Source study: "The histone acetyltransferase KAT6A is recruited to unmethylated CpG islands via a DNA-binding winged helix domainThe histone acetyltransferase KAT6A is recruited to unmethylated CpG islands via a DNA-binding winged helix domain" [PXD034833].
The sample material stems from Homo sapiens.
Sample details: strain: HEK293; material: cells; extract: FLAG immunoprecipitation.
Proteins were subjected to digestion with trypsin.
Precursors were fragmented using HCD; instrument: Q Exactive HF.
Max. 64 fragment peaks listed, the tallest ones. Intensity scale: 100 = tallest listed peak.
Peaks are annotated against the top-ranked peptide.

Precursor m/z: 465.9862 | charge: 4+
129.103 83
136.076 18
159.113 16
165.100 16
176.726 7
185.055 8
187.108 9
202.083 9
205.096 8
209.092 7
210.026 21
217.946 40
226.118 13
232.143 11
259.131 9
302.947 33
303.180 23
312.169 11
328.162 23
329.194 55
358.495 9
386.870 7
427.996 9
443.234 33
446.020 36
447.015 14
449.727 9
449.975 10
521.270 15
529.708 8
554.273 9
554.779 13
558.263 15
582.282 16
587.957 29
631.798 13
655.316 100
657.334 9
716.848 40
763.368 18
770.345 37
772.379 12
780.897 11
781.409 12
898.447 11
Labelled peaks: y2 at 232.143, y3 at 329.194, y3++ at 165.100, y4 at 443.234, y5 at 558.263, y6 at 655.316, y6++ at 328.162, y7 at 770.345, y8 at 898.447, y8++ at 449.727, y11++ at 631.798, y13++ at 716.848, y14++ at 780.897, y16+++ at 587.957, b2 at 187.108, y3-NH3 at 312.169, y14-NH3++ at 772.379, a2 at 159.113, internal SN at 202.083, Imm-Y at 136.076
Possible identities:
  VSNKGLNSYKDPDNPGR, near certain, 99%
Chemical formula: C78H125N25O28
Calculated mass: 1859.9126 Da
Matched intensity: 52%
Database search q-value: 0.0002
Protein's organism: Homo sapiens
Neutral mass: 1859.916 Da